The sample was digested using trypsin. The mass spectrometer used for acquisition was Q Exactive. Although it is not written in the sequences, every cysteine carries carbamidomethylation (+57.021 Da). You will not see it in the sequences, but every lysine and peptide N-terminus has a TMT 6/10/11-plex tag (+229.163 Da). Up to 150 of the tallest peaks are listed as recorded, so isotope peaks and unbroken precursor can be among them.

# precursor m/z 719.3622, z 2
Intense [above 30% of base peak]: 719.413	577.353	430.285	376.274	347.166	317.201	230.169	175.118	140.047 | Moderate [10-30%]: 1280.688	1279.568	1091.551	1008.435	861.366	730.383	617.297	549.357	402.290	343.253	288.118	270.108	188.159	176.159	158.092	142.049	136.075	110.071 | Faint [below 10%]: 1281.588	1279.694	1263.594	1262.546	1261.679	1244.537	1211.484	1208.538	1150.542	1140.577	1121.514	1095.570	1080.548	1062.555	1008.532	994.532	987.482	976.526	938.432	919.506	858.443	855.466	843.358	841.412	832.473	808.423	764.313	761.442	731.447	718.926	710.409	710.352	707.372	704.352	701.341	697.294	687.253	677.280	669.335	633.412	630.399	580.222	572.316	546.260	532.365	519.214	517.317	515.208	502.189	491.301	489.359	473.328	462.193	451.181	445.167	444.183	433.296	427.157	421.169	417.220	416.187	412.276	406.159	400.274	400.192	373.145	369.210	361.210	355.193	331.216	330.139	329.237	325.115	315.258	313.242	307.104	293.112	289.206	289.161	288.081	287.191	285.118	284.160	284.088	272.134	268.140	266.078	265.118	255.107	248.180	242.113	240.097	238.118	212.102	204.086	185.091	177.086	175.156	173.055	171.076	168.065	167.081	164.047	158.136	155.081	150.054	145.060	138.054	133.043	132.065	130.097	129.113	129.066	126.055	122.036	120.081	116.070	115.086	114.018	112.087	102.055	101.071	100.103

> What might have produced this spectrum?
SLFPSASGN[+0.9840]GDR (0.99)

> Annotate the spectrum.
112.087 [imm R-NH3] | 120.081 [imm F] | 129.113 [imm R] | 145.060 [int. SG] | 158.092 [y1-NH3] | 167.081 [int. PS-H2O] | 173.055 [int. GN[+0.9840]] | 175.118 [y1] | 185.091 [int. PS] | 230.169 [whole tag] | 272.134 [y2-H2O] | 288.081 [int. N[+0.9840]GD] | 289.206 [a1] | 317.201 [b1] | 330.139 [y3-NH3] | 347.166 [y3] | 402.290 [a2] | 412.276 [b2-H2O] | 430.285 [b2] | 444.183 [y4-H2O] | 445.167 [y4-NH3] | 462.193 [y4] | 502.189 [y5-NH3] | 515.208 [int. PSASGN[+0.9840]] | 519.214 [y5] | 549.357 [a3] | 577.353 [b3] | 677.280 [y7] | 710.352 [precursor-H2O^2] | 761.442 [b5] | 764.313 [y8] | 832.473 [b6] | 843.358 [y9-H2O] | 861.366 [y9] | 919.506 [b7] | 976.526 [b8] | 1008.435 [y10] | 1091.551 [b9] | 1121.514 [y11] | 1263.594 [b11]

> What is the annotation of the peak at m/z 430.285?
The peak at m/z 430.285 is the ion b2, which here means the first 2 residues (SL), charge 1+.

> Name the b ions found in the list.
b1, b2, b3, b5, b6, b7, b8, b9 and b11.